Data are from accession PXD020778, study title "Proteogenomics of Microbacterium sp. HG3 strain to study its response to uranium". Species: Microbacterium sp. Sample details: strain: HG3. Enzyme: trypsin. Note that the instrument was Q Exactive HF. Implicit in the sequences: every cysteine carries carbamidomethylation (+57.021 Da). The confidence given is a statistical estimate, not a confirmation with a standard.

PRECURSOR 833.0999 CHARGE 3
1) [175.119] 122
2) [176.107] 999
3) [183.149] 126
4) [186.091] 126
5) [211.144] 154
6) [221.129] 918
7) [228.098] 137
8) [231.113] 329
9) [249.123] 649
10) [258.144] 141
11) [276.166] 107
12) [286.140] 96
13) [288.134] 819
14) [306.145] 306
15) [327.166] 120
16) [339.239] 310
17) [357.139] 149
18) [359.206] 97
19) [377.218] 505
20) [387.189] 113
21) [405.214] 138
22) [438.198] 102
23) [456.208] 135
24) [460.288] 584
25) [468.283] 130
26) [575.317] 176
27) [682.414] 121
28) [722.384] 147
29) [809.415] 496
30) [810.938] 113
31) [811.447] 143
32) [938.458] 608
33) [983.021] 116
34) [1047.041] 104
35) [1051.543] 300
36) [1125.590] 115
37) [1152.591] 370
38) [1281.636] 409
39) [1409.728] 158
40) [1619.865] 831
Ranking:
1. FTGVEGSTVPLKETIESFDAITR (confidence 99%)
Elemental formula: C111H177N27O38
Precursor error: +1.2 ppm
Intensity explained: 80%
Cleavages seen: 15 of 22
Source protein: F0F1 ATP synthase subunit beta (atpD, A0ACD4B2A3)
Residues: 430-452
Neutral mass: 2496.278 Da
Stretches of unproven order: F1-T2, E5-V9, P10-L11, A20-I21
Peak annotations:
  175.119 y1
  276.166 y2
  460.288 y4
  575.317 y5
  722.384 y6
  809.415 y7
  938.458 y8
  1051.543 y9
  1152.591 y10
  1281.636 y11
  1409.728 y12
  1619.865 y14
  1047.041 y19++
  249.123 b2
  306.145 b3
  405.214 b4
  231.113 b2-H2O
  288.134 b3-H2O
  221.129 a2
  377.218 a4
  183.149 int(PL-CO)
  211.144 int(PL)
  258.144 int(KE)
  286.140 int(GVE)
  339.239 int(PLK)
  387.189 int(TGVE)
  468.283 int(PLKE)
  682.414 int(PLKETI)